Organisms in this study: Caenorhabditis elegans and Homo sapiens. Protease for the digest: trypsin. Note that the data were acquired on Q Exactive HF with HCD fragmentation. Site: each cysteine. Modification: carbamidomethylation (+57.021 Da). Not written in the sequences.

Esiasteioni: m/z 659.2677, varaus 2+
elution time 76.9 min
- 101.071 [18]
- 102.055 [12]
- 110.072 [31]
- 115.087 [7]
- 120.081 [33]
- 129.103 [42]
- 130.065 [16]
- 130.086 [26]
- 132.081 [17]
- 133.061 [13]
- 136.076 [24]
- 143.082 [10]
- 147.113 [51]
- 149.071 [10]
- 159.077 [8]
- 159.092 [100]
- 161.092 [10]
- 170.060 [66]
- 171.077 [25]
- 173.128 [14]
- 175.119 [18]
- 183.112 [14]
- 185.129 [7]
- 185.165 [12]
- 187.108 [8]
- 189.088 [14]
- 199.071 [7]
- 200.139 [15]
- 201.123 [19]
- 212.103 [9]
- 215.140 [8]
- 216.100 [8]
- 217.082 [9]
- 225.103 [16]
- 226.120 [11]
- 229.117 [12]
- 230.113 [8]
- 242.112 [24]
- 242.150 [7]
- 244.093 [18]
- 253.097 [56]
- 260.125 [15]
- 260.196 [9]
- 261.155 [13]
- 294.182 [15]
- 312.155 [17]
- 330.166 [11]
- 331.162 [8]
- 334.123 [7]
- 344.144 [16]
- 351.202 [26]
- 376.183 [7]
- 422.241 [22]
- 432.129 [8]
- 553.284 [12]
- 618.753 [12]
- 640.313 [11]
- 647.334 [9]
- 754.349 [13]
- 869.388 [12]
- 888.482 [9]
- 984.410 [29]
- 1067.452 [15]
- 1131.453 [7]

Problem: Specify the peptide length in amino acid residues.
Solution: Residue count: 11.

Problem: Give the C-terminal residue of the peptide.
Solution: Lysine, i.e. K.

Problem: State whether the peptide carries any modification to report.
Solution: Yes, it bears oxidation on M2.

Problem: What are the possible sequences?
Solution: WM(+15.99)DDNSMAGFK
Confidence: 99%
Lower-ranked matches: none close

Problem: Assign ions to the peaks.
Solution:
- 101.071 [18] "?"
- 102.055 [12] "?"
- 110.072 [31] "?"
- 115.087 [7] "?"
- 120.081 [33] "F immonium"
- 129.103 [42] "y1-H2O"
- 130.065 [16] "?"
- 130.086 [26] "y1-NH3"
- 132.081 [17] "?"
- 133.061 [13] "?"
- 136.076 [24] "?"
- 143.082 [10] "?"
- 147.113 [51] "y1"
- 149.071 [10] "?"
- 159.077 [8] "?"
- 159.092 [100] "W immonium"
- 161.092 [10] "?"
- 170.060 [66] "?"
- 171.077 [25] "?"
- 173.128 [14] "?"
- 175.119 [18] "?"
- 183.112 [14] "?"
- 185.129 [7] "?"
- 185.165 [12] "?"
- 187.108 [8] "?"
- 189.088 [14] "?"
- 199.071 [7] "?"
- 200.139 [15] "?"
- 201.123 [19] "?"
- 212.103 [9] "?"
- 215.140 [8] "?"
- 216.100 [8] "?"
- 217.082 [9] "?"
- 225.103 [16] "?"
- 226.120 [11] "?"
- 229.117 [12] "?"
- 230.113 [8] "?"
- 242.112 [24] "?"
- 242.150 [7] "?"
- 244.093 [18] "?"
- 253.097 [56] "?"
- 260.125 [15] "?"
- 260.196 [9] "?"
- 261.155 [13] "?"
- 294.182 [15] "y2"
- 312.155 [17] "?"
- 330.166 [11] "?"
- 331.162 [8] "?"
- 334.123 [7] "b2"
- 344.144 [16] "?"
- 351.202 [26] "y3"
- 376.183 [7] "?"
- 422.241 [22] "y4"
- 432.129 [8] "?"
- 553.284 [12] "y5"
- 618.753 [12] "?"
- 640.313 [11] "y6"
- 647.334 [9] "?"
- 754.349 [13] "?"
- 869.388 [12] "y8"
- 888.482 [9] "?"
- 984.410 [29] "y9"
- 1067.452 [15] "y10-CH4SO"
- 1131.453 [7] "y10"

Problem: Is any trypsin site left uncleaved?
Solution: None.